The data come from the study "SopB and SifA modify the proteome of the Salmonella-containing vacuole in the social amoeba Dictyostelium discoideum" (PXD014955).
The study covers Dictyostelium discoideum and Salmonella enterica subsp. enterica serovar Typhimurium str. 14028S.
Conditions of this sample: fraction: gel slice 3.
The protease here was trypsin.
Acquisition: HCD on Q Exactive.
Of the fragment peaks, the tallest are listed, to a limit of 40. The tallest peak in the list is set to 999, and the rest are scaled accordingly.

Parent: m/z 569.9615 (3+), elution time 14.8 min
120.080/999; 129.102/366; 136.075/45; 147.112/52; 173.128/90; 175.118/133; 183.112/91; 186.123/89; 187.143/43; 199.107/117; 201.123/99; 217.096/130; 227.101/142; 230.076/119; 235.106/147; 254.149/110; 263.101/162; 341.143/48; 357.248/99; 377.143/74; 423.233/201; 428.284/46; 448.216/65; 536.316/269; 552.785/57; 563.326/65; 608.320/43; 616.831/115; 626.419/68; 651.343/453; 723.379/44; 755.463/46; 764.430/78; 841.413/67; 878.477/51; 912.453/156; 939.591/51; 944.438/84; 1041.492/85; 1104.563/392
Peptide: FDNVKPENIDIFTR (prob. 99%)
Calculated mass: 1706.8628 Da; Mass error: -0.1 ppm; Share of listed intensity explained: 67%; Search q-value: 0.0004; Protein: Bifunctional protein argC, mitochondrial (argC, Q54M18); Observed mass: 1706.863 Da; Order not shown by the fragments: F1-D2, P6-E7, F12-T13
Fragment assignments:
175.118,y1
423.233,y3
536.316,y4
651.343,y5
764.430,y6
878.477,y7
1104.563,y9
552.785,y9²⁺
616.831,y10²⁺
723.379,y12²⁺
263.101,b2
377.143,b3
944.438,b8
608.320,y10-NH3²⁺
235.106,a2
199.107,internal PE-CO
227.101,internal PE
230.076,internal DN
341.143,internal PEN
120.080,imm F